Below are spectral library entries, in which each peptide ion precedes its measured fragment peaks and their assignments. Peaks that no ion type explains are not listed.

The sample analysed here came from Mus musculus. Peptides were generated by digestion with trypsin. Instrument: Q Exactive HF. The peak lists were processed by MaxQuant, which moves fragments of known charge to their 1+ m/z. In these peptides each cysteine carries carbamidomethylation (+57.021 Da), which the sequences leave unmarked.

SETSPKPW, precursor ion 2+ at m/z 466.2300
70.0651 26 [imm P]
74.0601 9 [imm T]
84.0444 11 [imm E-H2O]
84.0807 7 [imm K-NH3]
102.0548 10 [imm E]
159.0914 5 [imm W]
189.0869 100 [a2]
199.0713 6 [b2-H2O]
205.0972 12 [y1]
217.0818 64 [b2]
264.1522 8 [y4²⁺]
295.1756 4 [int(SPK-H2O)]
300.1179 10 [b3-H2O]
302.1495 95 [y2]
313.1856 8 [int(SPK)]
318.1314 4 [b3]
323.2051 4 [int(PKP)]
430.2435 11 [y3]
527.2955 14 [y4]
715.3770 6 [y6]
Confidence in the match: 99%

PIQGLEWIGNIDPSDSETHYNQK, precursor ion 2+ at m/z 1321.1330
183.1489 28 [a2]
186.0871 6 [int(QG)]
211.1429 12 [b2]
299.1706 10 [int(IQG)]
339.2021 32 [b3]
389.2132 7 [y3]
396.2242 18 [b4]
428.2104 12 [int(QGLE)]
481.3130 16 [a5]
509.3051 13 [b5]
552.2770 9 [y4]
638.3502 29 [b6]
689.3378 16 [y5]
790.3792 12 [y6]
824.4299 32 [b7]
937.5063 10 [b8]
989.4299 5 [y8-NH3]
1006.4578 27 [y8]
1305.5712 100 [y11]
1420.6112 7 [y12]
1704.7378 10 [y15]
Confidence in the match: 99%

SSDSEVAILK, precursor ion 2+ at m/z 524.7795
84.0443 21 [imm E-H2O]
84.0805 19 [imm K-NH3]
86.0962 92 [imm L/I]
102.0547 66 [imm E]
129.1020 23 [y1-H2O]
130.0860 15 [y1-NH3]
147.0762 100 [a2]
147.1123 54 [y1]
157.0605 52 [b2-H2O]
175.0706 100 [b2]
203.0660 18 [int(SD)]
217.0820 13 [int(SE)]
260.1959 54 [y2]
272.0863 29 [b3-H2O]
444.3174 26 [y4]
543.3844 21 [y5]
672.4232 16 [y6]
759.4553 30 [y7]
Confidence in the match: 99%